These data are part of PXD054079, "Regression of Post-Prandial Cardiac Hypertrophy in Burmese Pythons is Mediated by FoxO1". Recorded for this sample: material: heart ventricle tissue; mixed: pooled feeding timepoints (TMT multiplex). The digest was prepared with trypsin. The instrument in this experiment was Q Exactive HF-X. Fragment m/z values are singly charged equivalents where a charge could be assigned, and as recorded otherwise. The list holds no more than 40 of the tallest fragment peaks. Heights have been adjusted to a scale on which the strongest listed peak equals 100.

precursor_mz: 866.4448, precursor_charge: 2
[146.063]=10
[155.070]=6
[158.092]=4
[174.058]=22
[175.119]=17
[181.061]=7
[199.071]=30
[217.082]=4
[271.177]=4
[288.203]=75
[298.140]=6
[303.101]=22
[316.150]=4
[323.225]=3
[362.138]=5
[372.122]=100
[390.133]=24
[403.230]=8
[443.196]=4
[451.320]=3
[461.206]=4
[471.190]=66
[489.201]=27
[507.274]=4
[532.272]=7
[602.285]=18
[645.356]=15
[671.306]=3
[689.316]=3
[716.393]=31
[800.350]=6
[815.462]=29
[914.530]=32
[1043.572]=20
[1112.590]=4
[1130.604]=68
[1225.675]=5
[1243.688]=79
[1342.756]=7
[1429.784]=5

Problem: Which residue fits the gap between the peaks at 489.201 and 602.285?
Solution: The gap is 113.084, which matches leucine or isoleucine (L/I), residue mass 113.084.

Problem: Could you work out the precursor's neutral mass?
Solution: Taking the proton mass 1.00728 off the m/z and then multiplying by 2 gives 1730.875 Da.

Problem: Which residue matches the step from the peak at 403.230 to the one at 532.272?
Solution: The residue matching the gap of 129.042 is glutamate (E), residue mass 129.043.

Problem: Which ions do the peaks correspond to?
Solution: 175.12 y1 +R, 288.20 y2 +L, 403.23 y3 +D, 532.27 y4 +E, 645.36 y5 +L, 716.39 y6 +A, 815.46 y7 +V, 914.53 y8 +V, 1043.57 y9 +E, 1130.60 y10 +S, 1243.69 y11 +L, 1342.76 y12 +V, 1429.78 y13 +S, 174.06 b1 +(+42.01)-M, 303.10 b2 +E, 390.13 b3 +S, 489.20 b4 +V, 602.29 b5 +L, 689.32 b6 +S, 158.09 y1-NH3, 271.18 y2-NH3, 1112.59 y10-H2O, 1225.68 y11-H2O, 372.12 b3-H2O, 471.19 b4-H2O, 671.31 b6-H2O, 800.35 b7-H2O, 146.06 a1, 362.14 a3, 461.21 a4, 199.07 internal ES-H2O, 217.08 internal ES, 298.14 internal ESV-H2O, 316.15 internal ESV

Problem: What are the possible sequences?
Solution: (+42.01)-MESVLSEVVALEDLR
Match probability: 99%

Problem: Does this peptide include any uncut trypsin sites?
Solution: Missed cleavages: none.